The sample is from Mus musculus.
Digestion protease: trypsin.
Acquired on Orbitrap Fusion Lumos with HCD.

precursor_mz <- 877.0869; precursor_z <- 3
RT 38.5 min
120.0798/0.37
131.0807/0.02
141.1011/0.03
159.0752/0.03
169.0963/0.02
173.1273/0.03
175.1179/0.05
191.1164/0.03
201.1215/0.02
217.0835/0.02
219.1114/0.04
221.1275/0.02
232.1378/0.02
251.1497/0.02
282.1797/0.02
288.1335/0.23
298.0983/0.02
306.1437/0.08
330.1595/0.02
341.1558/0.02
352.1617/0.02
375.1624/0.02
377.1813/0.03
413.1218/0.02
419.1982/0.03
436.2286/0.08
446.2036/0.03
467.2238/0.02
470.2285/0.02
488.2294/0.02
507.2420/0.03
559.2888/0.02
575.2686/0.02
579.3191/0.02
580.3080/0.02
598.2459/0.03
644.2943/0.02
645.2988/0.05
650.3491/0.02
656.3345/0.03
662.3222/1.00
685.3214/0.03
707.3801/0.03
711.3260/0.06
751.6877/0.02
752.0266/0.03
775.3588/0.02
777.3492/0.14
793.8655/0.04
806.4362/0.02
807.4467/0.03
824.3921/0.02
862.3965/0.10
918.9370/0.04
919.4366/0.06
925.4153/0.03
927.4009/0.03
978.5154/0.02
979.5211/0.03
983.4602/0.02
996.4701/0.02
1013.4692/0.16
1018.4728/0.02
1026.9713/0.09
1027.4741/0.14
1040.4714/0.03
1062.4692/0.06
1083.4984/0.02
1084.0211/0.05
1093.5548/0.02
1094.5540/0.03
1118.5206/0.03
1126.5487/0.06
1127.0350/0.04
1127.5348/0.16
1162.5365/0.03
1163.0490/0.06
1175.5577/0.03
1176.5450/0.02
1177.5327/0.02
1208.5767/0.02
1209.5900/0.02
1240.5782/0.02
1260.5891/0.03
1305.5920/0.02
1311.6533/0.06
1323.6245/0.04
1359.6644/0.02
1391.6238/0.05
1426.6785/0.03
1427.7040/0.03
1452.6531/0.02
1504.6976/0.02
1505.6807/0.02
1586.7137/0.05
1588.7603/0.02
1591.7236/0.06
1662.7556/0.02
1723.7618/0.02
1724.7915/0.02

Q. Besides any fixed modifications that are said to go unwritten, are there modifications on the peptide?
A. Yes. Mods: carbamidomethylation on C11 and carbamidomethylation on K13.

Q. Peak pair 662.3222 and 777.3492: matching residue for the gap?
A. The residue matching the gap of 115.0270 is aspartate (D), residue mass 115.0269.

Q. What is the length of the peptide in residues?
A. It has 22 residues.

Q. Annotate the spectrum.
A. 120.0798 Imm-F | 131.0807 a2 | 159.0752 b2 | 173.1273 SL-CO internal | 175.1179 y1 | 191.1164 FA-CO internal | 201.1215 SL internal | 219.1114 FA internal | 251.1497 LH internal | 288.1335 b3-H2O | 306.1437 b3 | 352.1617 HVD internal | 377.1813 b4 | 413.1218 HC(cam)D internal | 419.1982 y3-NH3 | 436.2286 y3 | 446.2036 b5-H2O | 467.2238 SELH internal | 507.2420 y8^2 | 559.2888 b6-H2O | 645.2988 y5-NH3 | 656.3345 y10^2 | 662.3222 y5 | 775.3588 b8-H2O | 777.3492 y6 | 793.8655 y12^2 | 824.3921 y20^3 | 862.3965 y13^2 | 918.9370 y14^2 | 919.4366 y14^2 isotope | 983.4602 y15^2 | 1013.4692 y8 | 1018.4728 y16-NH3^2 | 1026.9713 y16^2 | 1027.4741 y16^2 isotope | 1083.4984 y17^2 | 1118.5206 y18-NH3^2 | 1126.5487 y9 | 1127.0350 y18^2 | 1162.5365 y19^2 | 1311.6533 y10 | 1426.6785 y11 | 1586.7137 y12 | 1723.7618 y13

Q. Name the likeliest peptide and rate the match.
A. GTFASLSELHC(cam)DK(cam)LHVDPENFR
ID confidence: 90%